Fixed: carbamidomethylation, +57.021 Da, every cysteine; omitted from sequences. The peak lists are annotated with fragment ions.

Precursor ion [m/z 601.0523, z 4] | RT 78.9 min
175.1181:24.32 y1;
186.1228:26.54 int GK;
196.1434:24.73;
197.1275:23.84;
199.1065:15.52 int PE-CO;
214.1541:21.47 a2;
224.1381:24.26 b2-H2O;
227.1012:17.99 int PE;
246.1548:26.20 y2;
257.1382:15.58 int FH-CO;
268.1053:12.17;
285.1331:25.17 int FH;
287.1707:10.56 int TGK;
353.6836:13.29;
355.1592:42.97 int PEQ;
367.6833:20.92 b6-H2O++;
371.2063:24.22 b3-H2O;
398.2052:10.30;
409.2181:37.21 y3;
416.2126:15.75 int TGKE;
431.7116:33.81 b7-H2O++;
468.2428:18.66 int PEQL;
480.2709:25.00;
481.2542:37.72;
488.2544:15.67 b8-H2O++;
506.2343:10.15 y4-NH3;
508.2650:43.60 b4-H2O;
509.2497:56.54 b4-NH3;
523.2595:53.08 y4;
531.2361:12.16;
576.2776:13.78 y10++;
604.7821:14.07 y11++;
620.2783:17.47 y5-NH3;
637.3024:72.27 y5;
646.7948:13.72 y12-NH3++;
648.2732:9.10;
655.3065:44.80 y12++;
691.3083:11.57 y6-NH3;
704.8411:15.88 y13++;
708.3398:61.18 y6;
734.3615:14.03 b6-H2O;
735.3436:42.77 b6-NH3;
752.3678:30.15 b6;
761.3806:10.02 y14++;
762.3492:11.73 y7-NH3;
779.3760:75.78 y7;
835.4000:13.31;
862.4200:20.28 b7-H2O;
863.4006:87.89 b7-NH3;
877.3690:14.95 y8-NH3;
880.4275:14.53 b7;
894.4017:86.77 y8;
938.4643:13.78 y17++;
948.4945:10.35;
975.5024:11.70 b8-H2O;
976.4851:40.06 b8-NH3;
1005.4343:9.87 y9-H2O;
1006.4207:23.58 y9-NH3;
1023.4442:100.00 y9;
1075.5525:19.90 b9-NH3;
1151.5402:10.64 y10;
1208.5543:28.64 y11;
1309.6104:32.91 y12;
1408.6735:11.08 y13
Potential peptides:
#1 QLFHPEQLVTGKEDAANNYAR (99%)
Mods: none; Formula: C105H161N31O34; Calculated monoisotopic mass: 2400.1822 Da; Share of listed intensity explained: 89%; Bonds covered: 16 of 20; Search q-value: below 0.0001; Precursor neutral mass: 2400.180 Da

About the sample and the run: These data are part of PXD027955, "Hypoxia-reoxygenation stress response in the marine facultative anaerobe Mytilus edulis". Sampled organism(s): Mytilus edulis. Experimental condition: material: digestive gland mitochondria; extract: phosphoprotein enrichment; treatment: normoxic control. Proteins were cut into peptides with trypsin. Data acquired on Q Exactive.